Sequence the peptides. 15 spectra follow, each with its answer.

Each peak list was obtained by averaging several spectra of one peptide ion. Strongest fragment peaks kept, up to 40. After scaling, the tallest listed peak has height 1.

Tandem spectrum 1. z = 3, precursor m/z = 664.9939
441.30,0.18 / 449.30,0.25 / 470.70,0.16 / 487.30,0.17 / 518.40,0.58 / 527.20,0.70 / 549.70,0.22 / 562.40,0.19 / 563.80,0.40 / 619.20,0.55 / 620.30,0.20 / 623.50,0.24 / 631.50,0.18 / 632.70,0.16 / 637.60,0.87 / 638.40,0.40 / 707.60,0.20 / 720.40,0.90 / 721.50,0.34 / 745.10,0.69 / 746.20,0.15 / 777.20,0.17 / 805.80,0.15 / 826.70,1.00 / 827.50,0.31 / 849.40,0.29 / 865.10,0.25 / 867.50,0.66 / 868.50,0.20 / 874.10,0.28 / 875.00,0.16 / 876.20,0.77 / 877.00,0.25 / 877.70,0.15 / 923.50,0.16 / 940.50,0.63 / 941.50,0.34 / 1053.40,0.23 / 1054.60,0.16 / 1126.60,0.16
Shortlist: {"FVGHPGMTIWM(+15.99)TGLSASGK": "very high"}
Matched peaks: 449.30 is y5, 562.40 is y6 +L, 619.20 is y7 +G, 720.40 is y8 +T, 867.50 is y9 +M(+15.99), 1053.40 is y10 +W, 527.20 is y10(2+), 777.20 is y15(2+), 874.10 is y17(2+) +GH, 923.50 is y18(2+) +V, 441.30 is b4, 940.50 is b9, 470.70 is b9(2+), 1126.60 is b10 +W, 563.80 is b10(2+), 637.60 is b11(2+) +M(+15.99), 865.10 is y17-18(2+), 707.60 is b13-18(2+), 620.30 is y7 13C, 721.50 is y8 13C, 868.50 is y9 13C, 941.50 is b9 13C, 1054.60 is y10 13C

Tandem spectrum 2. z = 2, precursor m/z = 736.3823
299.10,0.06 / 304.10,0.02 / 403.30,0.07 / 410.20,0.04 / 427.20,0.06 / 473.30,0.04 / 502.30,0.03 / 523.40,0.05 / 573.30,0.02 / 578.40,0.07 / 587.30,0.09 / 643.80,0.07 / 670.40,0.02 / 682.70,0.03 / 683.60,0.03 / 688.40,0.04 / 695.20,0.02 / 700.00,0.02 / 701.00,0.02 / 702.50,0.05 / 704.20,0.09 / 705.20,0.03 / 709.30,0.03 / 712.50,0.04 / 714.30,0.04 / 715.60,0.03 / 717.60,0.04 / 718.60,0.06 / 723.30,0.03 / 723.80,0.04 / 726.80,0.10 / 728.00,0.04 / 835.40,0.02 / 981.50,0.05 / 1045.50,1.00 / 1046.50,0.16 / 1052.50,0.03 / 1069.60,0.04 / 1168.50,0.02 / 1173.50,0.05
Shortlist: {"ANLQPLM(+15.99)DAVVER": "very high"}
Matched peaks: 304.10 is y2 +ER, 403.30 is y3 +V, 502.30 is y4 +V, 573.30 is y5 +A, 688.40 is y6 +D, 835.40 is y7 +M(+15.99), 1045.50 is y9 +PL, 523.40 is y9(2+), 1173.50 is y10 +Q, 587.30 is y10(2+), 643.80 is y11(2+) +L, 299.10 is b3 +ANL, 427.20 is b4 +Q, 1069.60 is b10, 1168.50 is b11 +V, 670.40 is y6-18, 410.20 is b4-17, 1052.50 is b10-17, 1046.50 is y9 13C

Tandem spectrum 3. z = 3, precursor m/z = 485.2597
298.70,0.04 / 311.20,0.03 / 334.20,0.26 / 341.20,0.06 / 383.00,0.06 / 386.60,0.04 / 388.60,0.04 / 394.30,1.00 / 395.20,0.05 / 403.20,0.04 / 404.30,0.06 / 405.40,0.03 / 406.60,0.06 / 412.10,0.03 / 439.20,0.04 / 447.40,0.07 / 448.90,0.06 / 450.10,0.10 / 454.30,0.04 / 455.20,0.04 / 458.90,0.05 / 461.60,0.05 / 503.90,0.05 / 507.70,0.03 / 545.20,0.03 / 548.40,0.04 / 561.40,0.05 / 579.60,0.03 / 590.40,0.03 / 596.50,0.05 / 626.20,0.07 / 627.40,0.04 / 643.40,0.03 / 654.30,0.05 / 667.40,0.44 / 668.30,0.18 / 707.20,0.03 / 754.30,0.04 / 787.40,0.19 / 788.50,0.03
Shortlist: {"GRPVEGAPELDVSK": "very high"}
Matched peaks: 787.40 is y7, 394.30 is y7(2+), 311.20 is b3 +GRP, 596.50 is b6 +VEG, 667.40 is b7 +A, 334.20 is b7(2+), 450.10 is y9-17(2+), 668.30 is b7 13C, 788.50 is y7 13C

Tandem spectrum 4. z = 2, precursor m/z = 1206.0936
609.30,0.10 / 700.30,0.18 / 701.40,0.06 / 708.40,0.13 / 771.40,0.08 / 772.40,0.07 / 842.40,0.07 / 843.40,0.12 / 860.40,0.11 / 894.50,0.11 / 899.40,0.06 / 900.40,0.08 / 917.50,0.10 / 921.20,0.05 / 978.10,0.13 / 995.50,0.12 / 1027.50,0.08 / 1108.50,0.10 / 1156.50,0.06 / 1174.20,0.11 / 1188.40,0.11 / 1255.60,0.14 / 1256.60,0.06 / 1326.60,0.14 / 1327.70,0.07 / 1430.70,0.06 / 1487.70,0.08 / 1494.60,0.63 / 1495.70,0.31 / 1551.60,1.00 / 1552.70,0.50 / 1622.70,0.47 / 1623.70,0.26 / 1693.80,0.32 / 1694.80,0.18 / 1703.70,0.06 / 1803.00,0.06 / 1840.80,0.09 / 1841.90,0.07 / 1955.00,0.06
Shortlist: {"EEVVNFAAGPAAM(+15.99)ITSVVEEFGK": "very high"}
Matched peaks: 609.30 is y5, 708.40 is y6 +V, 894.50 is y8 +SV, 995.50 is y9 +T, 1108.50 is y10 +I, 1255.60 is y11 +M(+15.99), 1326.60 is y12 +A, 1494.60 is y14 +PA, 1551.60 is y15 +G, 1622.70 is y16 +A, 1693.80 is y17 +A, 1840.80 is y18 +F, 921.20 is y18(2+), 1955.00 is y19 +N, 978.10 is y19(2+), 1027.50 is y20(2+) +V, 860.40 is b8, 917.50 is b9 +G, 1156.50 is b12 +PAA, 1703.70 is b17, 1803.00 is b18 +V, 700.30 is b6-18, 771.40 is b7-18, 842.40 is b8-18, 843.40 is b8-17, 899.40 is b9-18, 900.40 is b9-17, 1256.60 is y11 13C, 1327.70 is y12 13C, 1495.70 is y14 13C, 1552.70 is y15 13C, 1623.70 is y16 13C, 1694.80 is y17 13C, 1841.90 is y18 13C

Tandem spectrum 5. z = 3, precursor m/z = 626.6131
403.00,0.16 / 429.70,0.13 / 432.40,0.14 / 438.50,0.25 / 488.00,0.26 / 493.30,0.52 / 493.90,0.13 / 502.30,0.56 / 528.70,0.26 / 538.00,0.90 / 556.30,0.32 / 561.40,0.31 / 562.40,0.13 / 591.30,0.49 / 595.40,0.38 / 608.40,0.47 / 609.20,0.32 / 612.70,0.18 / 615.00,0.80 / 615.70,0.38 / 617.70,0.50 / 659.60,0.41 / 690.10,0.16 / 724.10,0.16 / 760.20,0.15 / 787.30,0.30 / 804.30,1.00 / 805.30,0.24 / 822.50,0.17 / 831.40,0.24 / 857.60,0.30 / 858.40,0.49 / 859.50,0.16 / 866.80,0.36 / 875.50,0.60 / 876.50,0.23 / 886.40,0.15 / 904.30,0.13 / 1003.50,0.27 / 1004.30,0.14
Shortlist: {"DKEEEEGSVANEEDVAK": "very high"}
Matched peaks: 432.40 is y4, 561.40 is y5 +E, 804.30 is y7 +NE, 403.00 is y7(2+), 875.50 is y8 +A, 438.50 is y8(2+), 488.00 is y9(2+) +V, 904.30 is b8, 1003.50 is b9 +V, 538.00 is b10(2+) +A, 659.60 is b12(2+) +NE, 724.10 is b13(2+) +E, 866.80 is b16(2+) +DVA, 886.40 is b8-18, 857.60 is b16-18(2+), 502.30 is b4 or b9(2+), 562.40 is y5 13C, 805.30 is y7 13C, 876.50 is y8 13C

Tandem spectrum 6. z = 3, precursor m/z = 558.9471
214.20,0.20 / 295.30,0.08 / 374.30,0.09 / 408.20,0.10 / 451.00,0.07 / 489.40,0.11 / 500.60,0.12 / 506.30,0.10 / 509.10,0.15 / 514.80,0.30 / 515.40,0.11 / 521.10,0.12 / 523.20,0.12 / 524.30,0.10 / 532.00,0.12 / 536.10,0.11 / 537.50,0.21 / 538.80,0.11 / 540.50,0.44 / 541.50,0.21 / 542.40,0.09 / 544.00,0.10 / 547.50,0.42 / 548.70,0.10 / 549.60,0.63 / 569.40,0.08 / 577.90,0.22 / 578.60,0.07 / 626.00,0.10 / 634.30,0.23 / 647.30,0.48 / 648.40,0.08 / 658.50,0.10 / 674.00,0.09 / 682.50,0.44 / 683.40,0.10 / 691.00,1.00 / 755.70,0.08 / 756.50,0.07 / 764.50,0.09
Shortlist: {"FM(+15.99)LLHQNQSADNIK": "very high"}
Matched peaks: 374.30 is y3 +NIK, 489.40 is y4 +D, 647.30 is y6 +SA, 509.10 is y9(2+) +QNQ, 577.90 is y10(2+) +H, 634.30 is y11(2+) +L, 691.00 is y12(2+) +L, 764.50 is y13(2+) +M(+15.99), 295.30 is b2 +FM(+15.99), 408.20 is b3 +L, 521.10 is b4 +L, 658.50 is b5 +H, 451.00 is b7(2+) +QN, 514.80 is b8(2+) +Q, 648.40 is y6 13C

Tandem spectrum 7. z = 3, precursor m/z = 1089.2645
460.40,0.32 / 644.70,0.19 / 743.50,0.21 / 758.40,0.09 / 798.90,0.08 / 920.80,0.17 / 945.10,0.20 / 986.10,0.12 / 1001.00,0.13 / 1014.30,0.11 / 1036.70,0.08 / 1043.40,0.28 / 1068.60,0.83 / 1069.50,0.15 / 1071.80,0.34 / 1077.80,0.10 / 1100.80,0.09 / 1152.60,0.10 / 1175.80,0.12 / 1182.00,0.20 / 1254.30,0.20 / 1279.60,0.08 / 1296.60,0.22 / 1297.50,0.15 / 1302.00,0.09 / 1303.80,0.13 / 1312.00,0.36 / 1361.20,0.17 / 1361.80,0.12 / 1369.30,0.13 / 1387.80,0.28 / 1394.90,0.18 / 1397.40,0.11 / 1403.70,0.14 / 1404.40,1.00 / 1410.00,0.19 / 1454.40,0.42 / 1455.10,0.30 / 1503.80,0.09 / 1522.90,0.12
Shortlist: {"FINVATNSSDTVQRPLLLDLPDIVIATPSR": "high"}
Matched peaks: 460.40 is y4, 644.70 is y6 +IA, 743.50 is y7 +V, 1068.60 is y10 +PDI, 1182.00 is y11 +L, 1296.60 is y12 +D, 1410.00 is y13 +L, 1522.90 is y14 +L, 945.10 is y17(2+) +RPL, 1361.20 is y25(2+), 1503.80 is y28(2+) +NVA, 1043.40 is b19(2+), 1312.00 is b24(2+), 1454.40 is b27(2+) +IAT, 1279.60 is y12-17, 1302.00 is y24-18(2+), 1394.90 is b26-18(2+), 1069.50 is y10 13C, 1297.50 is y12 13C

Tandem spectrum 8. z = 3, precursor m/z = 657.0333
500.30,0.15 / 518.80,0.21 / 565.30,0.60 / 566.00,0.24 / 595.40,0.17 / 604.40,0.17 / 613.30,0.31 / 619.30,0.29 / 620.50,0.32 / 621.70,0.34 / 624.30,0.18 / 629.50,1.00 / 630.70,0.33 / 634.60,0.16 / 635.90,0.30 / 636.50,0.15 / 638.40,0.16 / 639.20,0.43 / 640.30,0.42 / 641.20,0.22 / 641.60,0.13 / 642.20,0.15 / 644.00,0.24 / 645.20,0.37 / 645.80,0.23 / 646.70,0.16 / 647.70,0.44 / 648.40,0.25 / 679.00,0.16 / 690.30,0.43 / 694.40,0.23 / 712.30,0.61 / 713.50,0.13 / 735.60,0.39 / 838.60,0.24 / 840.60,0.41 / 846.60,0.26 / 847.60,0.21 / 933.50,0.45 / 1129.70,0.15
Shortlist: {"ATVEVLVQPVSGVAETLEK": "high"}
Matched peaks: 619.30 is y5, 690.30 is y6 +A, 933.50 is y9 +SGV, 1129.70 is y11 +PV, 565.30 is y11(2+), 629.50 is y12(2+) +Q, 679.00 is y13(2+) +V, 735.60 is y14(2+) +L, 500.30 is b5, 613.30 is b6 +L, 712.30 is b7 +V, 518.80 is b10(2+) +QPV, 595.40 is b6-18, 694.40 is b7-18, 838.60 is b17-18(2+), 840.60 is b8 or y16-18(2+)

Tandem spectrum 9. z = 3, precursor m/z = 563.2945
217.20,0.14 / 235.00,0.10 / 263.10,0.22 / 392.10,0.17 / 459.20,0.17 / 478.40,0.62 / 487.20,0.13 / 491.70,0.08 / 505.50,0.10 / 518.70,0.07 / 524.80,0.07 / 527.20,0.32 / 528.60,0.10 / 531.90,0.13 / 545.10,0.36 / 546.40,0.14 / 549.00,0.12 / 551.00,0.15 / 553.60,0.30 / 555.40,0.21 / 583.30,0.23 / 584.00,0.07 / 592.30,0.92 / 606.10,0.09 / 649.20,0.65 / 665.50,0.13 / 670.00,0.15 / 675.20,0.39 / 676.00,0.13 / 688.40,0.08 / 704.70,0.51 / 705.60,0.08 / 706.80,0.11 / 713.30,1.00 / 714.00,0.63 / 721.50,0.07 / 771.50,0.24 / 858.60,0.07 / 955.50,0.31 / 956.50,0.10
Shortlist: {"FDEIEVPGQYLLHK": "high"}
Matched peaks: 858.60 is y7, 955.50 is y8 +P, 478.40 is y8(2+), 592.30 is y10(2+) +EV, 649.20 is y11(2+) +I, 713.30 is y12(2+) +E, 263.10 is b2 +FD, 392.10 is b3 +E, 518.70 is y9-18(2+), 583.30 is y10-18(2+), 487.20 is b4-18, 235.00 is a2, 956.50 is y8 13C

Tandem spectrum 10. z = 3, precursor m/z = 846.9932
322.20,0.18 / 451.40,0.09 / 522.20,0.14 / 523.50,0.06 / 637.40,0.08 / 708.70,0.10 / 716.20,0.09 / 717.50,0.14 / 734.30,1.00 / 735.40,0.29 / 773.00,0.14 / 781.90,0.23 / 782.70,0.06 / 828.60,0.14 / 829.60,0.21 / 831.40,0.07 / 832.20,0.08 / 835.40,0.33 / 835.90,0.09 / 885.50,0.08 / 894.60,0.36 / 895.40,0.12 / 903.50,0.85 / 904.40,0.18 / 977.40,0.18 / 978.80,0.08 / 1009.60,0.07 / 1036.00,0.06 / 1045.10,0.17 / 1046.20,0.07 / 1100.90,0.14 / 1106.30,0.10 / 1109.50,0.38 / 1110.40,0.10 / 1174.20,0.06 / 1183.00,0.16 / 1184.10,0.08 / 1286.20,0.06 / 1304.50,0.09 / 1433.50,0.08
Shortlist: {"EHGEFDTDDEEEEENPDAEFR": "very high"}
Matched peaks: 322.20 is y2 +FR, 522.20 is y4 +AE, 637.40 is y5 +D, 734.30 is y6 +P, 977.40 is y8 +EN, 1106.30 is y9 +E, 1304.50 is b11, 1433.50 is b12 +E, 717.50 is b12(2+), 781.90 is b13(2+) +E, 903.50 is b15(2+) +EN, 1009.60 is b17(2+) +PD, 1045.10 is b18(2+) +A, 1109.50 is b19(2+) +E, 1183.00 is b20(2+) +F, 831.40 is y7-17, 773.00 is b13-18(2+), 1036.00 is b18-18(2+), 708.70 is b12-18(2+) or b12-17(2+), 735.40 is y6 13C

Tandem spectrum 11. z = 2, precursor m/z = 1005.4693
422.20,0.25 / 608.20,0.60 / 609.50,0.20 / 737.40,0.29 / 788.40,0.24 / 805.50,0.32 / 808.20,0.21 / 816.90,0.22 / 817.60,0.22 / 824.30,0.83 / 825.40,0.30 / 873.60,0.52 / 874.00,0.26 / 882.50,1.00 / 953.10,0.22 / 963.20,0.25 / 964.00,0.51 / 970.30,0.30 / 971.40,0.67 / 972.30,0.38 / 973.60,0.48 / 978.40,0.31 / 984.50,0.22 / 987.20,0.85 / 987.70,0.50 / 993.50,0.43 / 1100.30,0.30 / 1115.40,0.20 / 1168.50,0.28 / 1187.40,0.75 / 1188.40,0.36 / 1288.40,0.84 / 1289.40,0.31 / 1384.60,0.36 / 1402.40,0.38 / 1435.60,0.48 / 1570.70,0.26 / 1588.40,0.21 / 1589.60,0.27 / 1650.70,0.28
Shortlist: {"FVLGGTFTSEFSEWM(+15.99)QK": "very high"}
Matched peaks: 422.20 is y3 +M(+15.99)QK, 608.20 is y4 +W, 737.40 is y5 +E, 824.30 is y6 +S, 971.40 is y7 +F, 1100.30 is y8 +E, 1187.40 is y9 +S, 1288.40 is y10 +T, 1435.60 is y11 +F, 1650.70 is y14 +GGT, 882.50 is y15(2+) +L, 1402.40 is b13, 788.40 is y13-18(2+), 816.90 is y14-18(2+), 1168.50 is b11-18, 1384.60 is b13-18, 1570.70 is b14-18, 825.40 is y6 13C, 972.30 is y7 13C, 1188.40 is y9 13C, 1289.40 is y10 13C

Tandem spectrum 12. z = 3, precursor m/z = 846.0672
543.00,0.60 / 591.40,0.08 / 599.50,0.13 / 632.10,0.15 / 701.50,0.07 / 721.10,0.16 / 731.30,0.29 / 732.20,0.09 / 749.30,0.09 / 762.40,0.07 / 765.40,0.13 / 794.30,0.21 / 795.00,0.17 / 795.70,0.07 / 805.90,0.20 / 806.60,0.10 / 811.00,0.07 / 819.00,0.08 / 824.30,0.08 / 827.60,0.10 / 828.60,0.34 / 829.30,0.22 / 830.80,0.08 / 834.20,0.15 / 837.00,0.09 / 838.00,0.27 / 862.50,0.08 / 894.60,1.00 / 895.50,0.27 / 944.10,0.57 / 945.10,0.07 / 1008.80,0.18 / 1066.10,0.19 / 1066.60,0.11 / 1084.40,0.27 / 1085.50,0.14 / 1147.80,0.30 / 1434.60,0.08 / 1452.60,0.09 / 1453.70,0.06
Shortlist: {"ELYDEVISM(+15.99)NEIPSQASTTHQK": "very high"}
Matched peaks: 701.50 is y6, 1084.40 is y10, 543.00 is y10(2+), 599.50 is y11(2+) +I, 721.10 is y13(2+) +NE, 794.30 is y14(2+) +M(+15.99), 838.00 is y15(2+) +S, 894.60 is y16(2+) +I, 944.10 is y17(2+) +V, 1008.80 is y18(2+) +E, 1066.10 is y19(2+) +D, 1147.80 is y20(2+) +Y, 765.40 is y20(3+), 749.30 is b6, 862.50 is b7 +I, 1452.60 is b12, 819.00 is b14(2+) +PS, 731.30 is b6-18, 1434.60 is b12-18, 732.20 is b6-18 13C, 1085.50 is y10 13C, 1453.70 is b12 13C

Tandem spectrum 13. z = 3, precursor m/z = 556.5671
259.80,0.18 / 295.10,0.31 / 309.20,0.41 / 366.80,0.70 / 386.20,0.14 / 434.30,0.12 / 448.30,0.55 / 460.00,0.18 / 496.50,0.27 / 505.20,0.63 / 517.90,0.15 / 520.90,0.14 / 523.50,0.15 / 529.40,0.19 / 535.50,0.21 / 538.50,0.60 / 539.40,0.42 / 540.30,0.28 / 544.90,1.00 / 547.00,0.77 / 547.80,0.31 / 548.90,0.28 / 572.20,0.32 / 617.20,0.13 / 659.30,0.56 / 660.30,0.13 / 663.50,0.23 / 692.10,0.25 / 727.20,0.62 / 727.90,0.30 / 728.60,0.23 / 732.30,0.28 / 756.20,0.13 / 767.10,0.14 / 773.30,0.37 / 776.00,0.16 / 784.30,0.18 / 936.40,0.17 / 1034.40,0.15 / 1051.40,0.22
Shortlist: {"HEHNVDYNSSM(+15.99)YR": "very high"}
Matched peaks: 572.20 is y4, 659.30 is y5 +S, 773.30 is y6 +N, 936.40 is y7 +Y, 1051.40 is y8 +D, 259.80 is b4(2+), 617.20 is b5 +V, 309.20 is b5(2+), 732.30 is b6 +D, 366.80 is b6(2+), 448.30 is b7(2+) +Y, 505.20 is b8(2+) +N, 1034.40 is y8-17, 386.20 is b3-18, 660.30 is y5 13C

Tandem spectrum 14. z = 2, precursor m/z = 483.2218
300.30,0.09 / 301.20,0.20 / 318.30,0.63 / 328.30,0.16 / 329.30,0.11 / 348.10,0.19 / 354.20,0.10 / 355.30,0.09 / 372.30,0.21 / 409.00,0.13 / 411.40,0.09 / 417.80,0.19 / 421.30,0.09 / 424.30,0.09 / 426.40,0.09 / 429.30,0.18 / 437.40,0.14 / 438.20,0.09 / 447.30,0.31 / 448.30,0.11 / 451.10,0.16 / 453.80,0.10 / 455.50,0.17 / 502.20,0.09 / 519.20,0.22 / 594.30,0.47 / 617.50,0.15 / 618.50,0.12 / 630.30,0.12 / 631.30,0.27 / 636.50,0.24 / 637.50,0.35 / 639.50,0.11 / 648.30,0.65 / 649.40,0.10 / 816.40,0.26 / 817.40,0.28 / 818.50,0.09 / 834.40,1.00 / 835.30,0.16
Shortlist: {"ANGEFEWI": "very high"}
Matched peaks: 318.30 is y2 +WI, 447.30 is y3 +E, 594.30 is y4 +F, 372.30 is b4, 519.20 is b5 +F, 648.30 is b6 +E, 834.40 is b7 +W, 429.30 is y3-18, 354.20 is b4-18, 502.20 is b5-17, 630.30 is b6-18, 631.30 is b6-17, 816.40 is b7-18, 817.40 is b7-17, 448.30 is y3 13C, 649.40 is b6 13C, 818.50 is b7-17 13C, 835.30 is b7 13C

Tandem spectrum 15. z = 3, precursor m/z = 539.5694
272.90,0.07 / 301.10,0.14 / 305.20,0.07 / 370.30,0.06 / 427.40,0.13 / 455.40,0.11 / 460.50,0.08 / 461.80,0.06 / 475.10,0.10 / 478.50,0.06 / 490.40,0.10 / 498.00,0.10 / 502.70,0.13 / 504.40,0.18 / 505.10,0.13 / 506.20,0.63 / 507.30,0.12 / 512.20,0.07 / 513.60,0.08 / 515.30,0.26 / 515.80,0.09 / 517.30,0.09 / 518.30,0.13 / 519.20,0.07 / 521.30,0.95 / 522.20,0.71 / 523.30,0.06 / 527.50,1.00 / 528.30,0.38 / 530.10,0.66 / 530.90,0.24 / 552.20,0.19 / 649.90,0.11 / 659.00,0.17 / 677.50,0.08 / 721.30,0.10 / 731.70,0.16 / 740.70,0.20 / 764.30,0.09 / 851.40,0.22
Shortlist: {"HYVDNHSSNEEASK": "very high"}
Matched peaks: 305.20 is y3 +ASK, 677.50 is y6 +NEE, 764.30 is y7 +S, 851.40 is y8 +S, 552.20 is y10(2+) +NH, 659.00 is y12(2+) +VD, 740.70 is y13(2+) +Y, 301.10 is b2 +HY, 515.30 is b4 +VD, 427.40 is b7(2+) +NHS, 527.50 is b9(2+) +SN

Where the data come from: The specimen is from Schizosaccharomyces pombe. How were the ions fragmented? By CID. Expect fragment mass errors of up to 0.5 m/z.